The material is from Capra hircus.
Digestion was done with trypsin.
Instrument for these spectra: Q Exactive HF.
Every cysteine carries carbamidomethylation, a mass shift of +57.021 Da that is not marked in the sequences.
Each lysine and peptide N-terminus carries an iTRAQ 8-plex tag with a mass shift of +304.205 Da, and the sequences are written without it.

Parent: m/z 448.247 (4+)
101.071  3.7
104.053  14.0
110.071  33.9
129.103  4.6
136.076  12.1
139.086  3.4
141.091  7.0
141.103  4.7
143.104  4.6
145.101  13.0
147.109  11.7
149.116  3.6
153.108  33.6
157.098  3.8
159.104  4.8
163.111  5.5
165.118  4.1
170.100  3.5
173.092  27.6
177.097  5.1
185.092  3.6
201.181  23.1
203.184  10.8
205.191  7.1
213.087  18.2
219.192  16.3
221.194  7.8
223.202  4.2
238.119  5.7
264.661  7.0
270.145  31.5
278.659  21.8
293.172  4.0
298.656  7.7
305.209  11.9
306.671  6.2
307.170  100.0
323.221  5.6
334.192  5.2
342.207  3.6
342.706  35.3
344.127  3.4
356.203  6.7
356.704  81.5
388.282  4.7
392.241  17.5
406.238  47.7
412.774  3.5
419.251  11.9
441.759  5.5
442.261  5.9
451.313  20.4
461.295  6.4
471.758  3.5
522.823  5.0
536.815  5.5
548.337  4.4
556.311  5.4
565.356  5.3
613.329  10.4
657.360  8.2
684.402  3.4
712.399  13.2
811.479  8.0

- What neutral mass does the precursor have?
  First m/z − 1.00728, then × 4: 1788.959 Da.

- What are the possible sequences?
  NHGVVMPDANK - 99%

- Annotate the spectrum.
  b3²⁺	307.170
b4²⁺	356.704
b5²⁺	406.238
immonium H	110.071
b2-NH3²⁺	270.145
b2²⁺	278.659
y1	451.313
int. PD	213.087
immonium M	104.053
b4	712.399
tag ion	305.209
b1	419.251
b3	613.329
b3-NH3²⁺	298.656
b2	556.311
y2	565.356
int. GV-CO	129.103
y2-NH3	548.337
int. GV	157.098
int. PD-CO	185.092
b6²⁺	471.758
int. MPD	344.127
a4	684.402

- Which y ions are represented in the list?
  y1 and y2.

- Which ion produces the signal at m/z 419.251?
  The signal at m/z 419.251 is annotated b1: the first residue (N), charge 1+.